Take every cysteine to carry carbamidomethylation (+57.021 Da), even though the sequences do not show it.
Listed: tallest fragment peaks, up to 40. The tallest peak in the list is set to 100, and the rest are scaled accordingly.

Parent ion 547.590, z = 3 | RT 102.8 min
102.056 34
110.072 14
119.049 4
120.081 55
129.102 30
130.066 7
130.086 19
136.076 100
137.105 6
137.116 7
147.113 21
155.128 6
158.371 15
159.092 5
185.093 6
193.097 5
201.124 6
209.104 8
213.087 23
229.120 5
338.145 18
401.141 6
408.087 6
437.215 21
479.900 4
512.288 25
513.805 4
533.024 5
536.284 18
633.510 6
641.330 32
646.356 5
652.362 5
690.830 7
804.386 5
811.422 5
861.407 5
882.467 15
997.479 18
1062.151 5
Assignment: AHQ(deam)VVEDGYEFFAK (99%)
Modified residues: deamidation on Q3 | Intensity explained: 70% | Backbone bonds with an ion: 9 of 13 | Residues whose order the peaks leave open: A1-H2, E6-D7, F11-A13
Ion assignments:
102.056 imm(E)
110.072 imm(H)
120.081 imm(F)
129.102 y1-H2O
130.086 y1-NH3
136.076 imm(Y)
147.113 y1
201.124 y2-NH3
209.104 b2
229.120 internal-Q(deam)V
338.145 b3
437.215 b4
512.288 y4
536.284 b5
641.330 y5
804.386 y6
861.407 y7

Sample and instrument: The sample was prepared from Homo sapiens. Digestion enzyme: trypsin. The method of fragmentation was HCD.